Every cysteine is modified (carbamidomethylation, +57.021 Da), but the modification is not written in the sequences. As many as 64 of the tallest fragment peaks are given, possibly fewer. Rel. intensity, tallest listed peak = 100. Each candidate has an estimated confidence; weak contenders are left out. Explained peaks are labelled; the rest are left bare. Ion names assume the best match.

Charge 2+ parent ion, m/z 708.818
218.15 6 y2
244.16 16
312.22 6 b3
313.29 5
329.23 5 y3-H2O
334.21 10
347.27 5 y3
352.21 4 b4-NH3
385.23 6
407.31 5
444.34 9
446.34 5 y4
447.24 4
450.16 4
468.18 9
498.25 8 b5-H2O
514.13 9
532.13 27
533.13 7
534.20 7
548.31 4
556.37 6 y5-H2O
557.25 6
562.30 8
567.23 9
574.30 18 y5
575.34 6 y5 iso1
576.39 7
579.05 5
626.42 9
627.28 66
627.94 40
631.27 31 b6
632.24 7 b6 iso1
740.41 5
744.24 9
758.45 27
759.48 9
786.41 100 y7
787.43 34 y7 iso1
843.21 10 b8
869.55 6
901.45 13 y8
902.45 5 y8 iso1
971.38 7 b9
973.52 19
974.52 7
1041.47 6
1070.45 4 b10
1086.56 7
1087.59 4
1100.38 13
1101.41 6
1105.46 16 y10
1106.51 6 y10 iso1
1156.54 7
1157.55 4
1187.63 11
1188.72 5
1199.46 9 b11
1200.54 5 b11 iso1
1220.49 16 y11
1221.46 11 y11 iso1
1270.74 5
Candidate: VPN[Deamidated]GM[Oxidation]DPDQVEAK
How sure: 98%
PTMs: deamidation on N3 and oxidation on M5 | Molecular formula: C58H93N15O24S | Theoretical neutral mass: 1415.6239 Da | Matched intensity: 45% | Cleavages seen: 8 of 12 | Protein: Oligoribonuclease (Bd1346, Q6MNB4) | Measured neutral mass: 1415.621 Da

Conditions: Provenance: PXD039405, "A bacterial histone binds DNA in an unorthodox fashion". Sample conditions: organism: Bdellovibrio bacteriovorus; material: cells; extract: sucrose gradient top fraction (soluble cytosolic proteins); method: LTQ Orbitrap Velos, CID, 120 min stepped gradient. Digestion protease: trypsin. Tandem mass spectra were obtained by CID. Fragments were measured at unit resolution, so match them within 0.5 m/z.